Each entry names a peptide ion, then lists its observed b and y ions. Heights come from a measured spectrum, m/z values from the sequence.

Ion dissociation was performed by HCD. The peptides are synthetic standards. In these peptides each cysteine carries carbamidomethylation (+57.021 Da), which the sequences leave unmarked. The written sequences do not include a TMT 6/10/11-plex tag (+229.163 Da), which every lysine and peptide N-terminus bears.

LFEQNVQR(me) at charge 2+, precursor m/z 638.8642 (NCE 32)
189.135|100 y1
317.193|8 y2
343.254|84 b1
416.262|8 y3
490.323|36 b2
530.305|10 y4
619.365|54 b3
658.363|39 y5
747.424|35 b4
787.406|24 y6
861.467|67 b5
934.474|69 y7
960.535|38 b6
1088.594|34 b7

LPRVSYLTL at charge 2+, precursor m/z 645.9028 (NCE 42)
132.102|11 y1
233.150|31 y2
343.254|100 b1
348.242|3 b4++
391.758|16 b5++
473.290|25 b6++
529.832|13 b7++
580.355|13 b8++
596.408|2 b3
782.509|4 b5
945.572|10 b6
948.551|30 y8
1058.656|3 b7

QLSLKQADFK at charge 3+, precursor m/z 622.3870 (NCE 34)
358.229|36 b1
376.276|13 y1
471.313|14 b2
514.847|28 b5++
523.344|77 y2
558.345|9 b3
578.876|27 b6++
597.866|16 y6++
614.395|20 b7++
638.371|15 y3
654.408|9 y7++
671.908|100 b8++
697.924|25 y8++
709.408|16 y4
745.443|7 b9++
754.466|44 y9++
837.467|13 y5

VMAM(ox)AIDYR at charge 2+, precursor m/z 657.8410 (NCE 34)
175.119|8 y1
329.239|10 b1
338.182|100 y2
460.279|4 b2
531.316|3 b3
637.330|1 y5
678.352|2 b4
749.389|3 b5
862.473|1 b6
977.500|8 b7

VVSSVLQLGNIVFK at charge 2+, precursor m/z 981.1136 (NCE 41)
329.239|100 b1
376.276|58 y1
428.307|55 b2
515.339|42 b3
523.344|74 y2
602.371|80 b4
622.413|40 y3
701.440|76 b5
735.497|12 y4
814.524|52 b6
849.540|8 y5
906.561|24 y6
942.582|40 b7
1019.645|14 y7
1055.666|10 b8
1112.688|7 b9
1147.704|6 y8
1226.731|11 b10
1260.788|7 y9
1339.815|3 b11
1438.883|1 b12
1446.888|1 y11
1533.920|2 y12
1632.989|1 y13

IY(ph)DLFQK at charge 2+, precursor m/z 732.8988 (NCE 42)
343.254|65 b1
376.276|85 y1
504.334|45 y2
586.284|16 b2
651.403|28 y3
701.311|100 b3
764.487|25 y4
814.395|29 b4
879.514|6 y5
961.463|12 b5
1089.522|7 b6
1122.543|6 y6

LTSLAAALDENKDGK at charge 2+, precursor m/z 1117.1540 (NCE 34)
343.254|46 b1
376.276|39 y1
433.297|100 y2
444.302|22 b2
531.334|49 b3
548.324|15 y3
644.418|45 b4
715.455|71 b5
724.411|7 y9++
759.930|7 y10++
786.492|45 b6
795.449|7 y11++
843.496|6 b12++
857.529|36 b7
901.009|37 b13++
905.582|11 y4
946.030|13 y14++
970.613|11 b8
1019.625|20 y5
1085.640|36 b9
1148.668|41 y6
1214.683|9 b10
1263.694|28 y7
1328.726|5 b11
1376.779|27 y8
1447.816|31 y9
1518.853|27 y10
1589.890|30 y11
1685.984|5 b12
1702.974|8 y12
1790.006|6 y13
1801.011|23 b13
1891.054|9 y14